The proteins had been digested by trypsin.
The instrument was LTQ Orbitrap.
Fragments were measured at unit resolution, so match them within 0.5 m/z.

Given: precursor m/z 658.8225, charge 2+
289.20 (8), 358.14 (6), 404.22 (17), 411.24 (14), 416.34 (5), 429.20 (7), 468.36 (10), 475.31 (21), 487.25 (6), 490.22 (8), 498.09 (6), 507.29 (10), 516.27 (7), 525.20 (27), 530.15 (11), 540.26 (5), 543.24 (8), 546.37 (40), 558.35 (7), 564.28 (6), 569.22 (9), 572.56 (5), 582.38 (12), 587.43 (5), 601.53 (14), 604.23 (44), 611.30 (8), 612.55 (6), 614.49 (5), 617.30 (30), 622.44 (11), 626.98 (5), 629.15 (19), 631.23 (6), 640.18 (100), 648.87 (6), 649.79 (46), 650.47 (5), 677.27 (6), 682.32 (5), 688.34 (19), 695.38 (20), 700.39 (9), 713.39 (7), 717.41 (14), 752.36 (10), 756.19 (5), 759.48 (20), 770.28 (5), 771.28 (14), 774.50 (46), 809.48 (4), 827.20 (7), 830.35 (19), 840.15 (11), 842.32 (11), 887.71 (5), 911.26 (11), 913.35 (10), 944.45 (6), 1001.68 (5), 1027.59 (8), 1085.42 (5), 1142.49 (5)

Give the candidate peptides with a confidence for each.
GGGSGGGLGLGGGGGSGR, very high, 99%

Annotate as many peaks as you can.
y6 = 490.22 | y8 +GG = 604.23 | y9 +L = 717.41 | y10 +G = 774.50 | y12 +GL = 944.45 | y13 +G = 1001.68 | b8 = 543.24 | b10 +GL = 713.39 | b11 +G = 770.28 | b16 = 1085.42 | b17 +G = 1142.49 | y4-H2O = 358.14 | y5-NH3 = 416.34 | y8-NH3 = 587.43 | y9-NH3 = 700.39 | b8-H2O = 525.20 | b9-H2O = 582.38 | b10-H2O = 695.38 | b11-H2O = 752.36 | b12-H2O = 809.48 | y14^2+ or y7-NH3 = 530.15 | precursor-H2O^2+ = 649.79

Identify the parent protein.
Spider silk-constituting element SpiCE-NMi1 (SpiCE-NMi1, A0A8X6WI55), residues 1060 to 1077.

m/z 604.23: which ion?
The ion y8 gives the peak at m/z 604.23; it corresponds to the last 8 residues (GGGGGSGR), charge 1+.